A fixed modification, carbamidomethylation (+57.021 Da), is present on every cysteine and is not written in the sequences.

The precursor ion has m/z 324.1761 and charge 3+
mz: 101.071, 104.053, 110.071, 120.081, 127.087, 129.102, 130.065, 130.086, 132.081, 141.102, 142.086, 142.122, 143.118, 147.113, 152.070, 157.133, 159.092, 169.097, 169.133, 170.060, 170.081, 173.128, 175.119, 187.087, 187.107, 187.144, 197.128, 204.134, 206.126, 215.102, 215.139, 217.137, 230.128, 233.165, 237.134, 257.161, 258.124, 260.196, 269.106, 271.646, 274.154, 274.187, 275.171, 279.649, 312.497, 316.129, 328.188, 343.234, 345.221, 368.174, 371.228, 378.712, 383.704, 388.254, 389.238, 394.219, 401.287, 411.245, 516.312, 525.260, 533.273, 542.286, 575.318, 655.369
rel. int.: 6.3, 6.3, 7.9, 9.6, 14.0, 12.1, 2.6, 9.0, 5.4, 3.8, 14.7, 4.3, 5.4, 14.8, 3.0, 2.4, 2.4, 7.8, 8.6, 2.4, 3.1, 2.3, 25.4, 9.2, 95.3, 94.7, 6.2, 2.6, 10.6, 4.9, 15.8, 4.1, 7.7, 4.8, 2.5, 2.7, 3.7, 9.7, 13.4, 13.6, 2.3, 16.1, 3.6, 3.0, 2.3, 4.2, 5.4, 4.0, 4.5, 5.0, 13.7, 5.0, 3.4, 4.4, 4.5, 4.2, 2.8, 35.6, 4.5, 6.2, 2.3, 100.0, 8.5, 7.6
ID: DVTIMHVR (confidence 99%)
Elemental formula: C41H71N13O12S
Precursor mass error: -0.1 ppm
Intensity explained: 67%
Bond coverage: 6 of 7
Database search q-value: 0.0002
Neutral mass: 969.506 Da
Ions assigned:
imm. M	104.053
imm. H	110.071
y1	175.119
a2	187.107
int(TI-CO)	187.144
int(TI-H2O)	197.128
y3^2+	206.126
b2	215.102
int(TI)	215.139
int(HV)	237.134
y2-NH3	257.161
int(MH)	269.106
y4^2+	271.646
y2	274.187
y5^2+	328.188
int(MHV)	368.174
y6^2+	378.712
y3-NH3	394.219
y3	411.245
y4-NH3	525.260
y4	542.286
y5	655.369

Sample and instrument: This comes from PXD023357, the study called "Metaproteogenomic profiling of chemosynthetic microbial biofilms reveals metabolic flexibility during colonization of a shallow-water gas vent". The sample: organism: microbial mat metagenome (Epsilon- and Gammaproteobacteria); material: filamentous microbial biofilm; setting: shallow-water marine gas vent, about 3 m depth; extract: total protein, Laemmli buffer and urea, in-gel trypsin digest; method: label-free nanoLC-MS/MS, C18, Q Exactive HF, data-dependent acquisition. Enzyme: trypsin.